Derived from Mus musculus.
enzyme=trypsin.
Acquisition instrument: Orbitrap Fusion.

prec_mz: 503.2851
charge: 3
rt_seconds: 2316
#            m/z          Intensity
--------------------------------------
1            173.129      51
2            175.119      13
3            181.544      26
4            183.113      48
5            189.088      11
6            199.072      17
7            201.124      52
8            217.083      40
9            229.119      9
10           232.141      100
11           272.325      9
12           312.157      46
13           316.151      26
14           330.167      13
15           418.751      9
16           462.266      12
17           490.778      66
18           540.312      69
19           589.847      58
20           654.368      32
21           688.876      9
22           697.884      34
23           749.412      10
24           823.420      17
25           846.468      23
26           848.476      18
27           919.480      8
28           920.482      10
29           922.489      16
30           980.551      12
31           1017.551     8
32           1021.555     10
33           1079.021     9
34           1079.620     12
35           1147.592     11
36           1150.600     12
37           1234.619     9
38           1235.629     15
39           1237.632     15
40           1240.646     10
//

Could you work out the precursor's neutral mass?
1506.833 Da; that is (m/z − 1.00728) times 3.

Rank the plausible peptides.
  LSEVVGSGK(tmtpro)DGR [99%]

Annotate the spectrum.
173.129 a2 | 175.119 y1 | 183.113 b2-H2O | 189.088 int SE-CO | 199.072 int SE-H2O | 201.124 b2 | 217.083 int SE | 229.119 int EV | 232.141 y2 | 312.157 b3-H2O | 316.151 int SEV | 330.167 b3 | 418.751 y5^2 | 462.266 y6^2 | 490.778 y7^2 | 540.312 y8^2 | 589.847 y9^2 | 654.368 y10^2 | 688.876 y11-H2O^2 | 697.884 y11^2 | 980.551 y7 | 1079.620 y8

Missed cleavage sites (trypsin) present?
1, after K9.

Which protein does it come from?
Lipoamide acyltransferase component of branched-chain alpha-keto acid dehydrogenase complex, mitochondrial (Dbt, P53395), residues 188 to 199.

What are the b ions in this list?
b2 and b3.

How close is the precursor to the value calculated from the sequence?
From the calculated m/z, 503.2848, an error of +0.5 ppm follows.